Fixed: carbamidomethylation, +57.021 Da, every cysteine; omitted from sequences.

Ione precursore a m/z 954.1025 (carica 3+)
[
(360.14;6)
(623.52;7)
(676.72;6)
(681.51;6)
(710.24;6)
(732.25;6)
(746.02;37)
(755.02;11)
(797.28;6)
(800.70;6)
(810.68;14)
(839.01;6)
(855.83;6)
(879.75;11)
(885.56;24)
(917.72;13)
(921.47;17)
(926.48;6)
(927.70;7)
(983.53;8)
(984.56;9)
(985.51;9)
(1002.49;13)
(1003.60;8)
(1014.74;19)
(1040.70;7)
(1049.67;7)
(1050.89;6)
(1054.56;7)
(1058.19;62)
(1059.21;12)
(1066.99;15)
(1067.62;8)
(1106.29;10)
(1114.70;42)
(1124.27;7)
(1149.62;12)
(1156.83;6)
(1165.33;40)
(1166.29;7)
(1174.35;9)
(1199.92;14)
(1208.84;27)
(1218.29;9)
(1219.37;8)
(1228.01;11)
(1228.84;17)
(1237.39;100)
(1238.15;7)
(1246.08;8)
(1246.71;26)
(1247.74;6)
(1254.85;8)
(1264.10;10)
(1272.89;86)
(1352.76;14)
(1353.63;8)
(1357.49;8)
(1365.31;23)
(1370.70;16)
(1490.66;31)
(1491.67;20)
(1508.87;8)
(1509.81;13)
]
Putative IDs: no peptide assigned
Precursor neutral mass: 2859.286 Da

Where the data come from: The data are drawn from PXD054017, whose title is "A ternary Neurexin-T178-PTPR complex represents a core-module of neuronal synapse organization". The study's record names Mus musculus and Rattus norvegicus. Experimental condition: material: brain membrane fraction; treatment: affinity purification with anti-XKR6; method: Orbitrap Elite, CID top10. Protease: trypsin. Fragment m/z values are accurate only to about 0.5.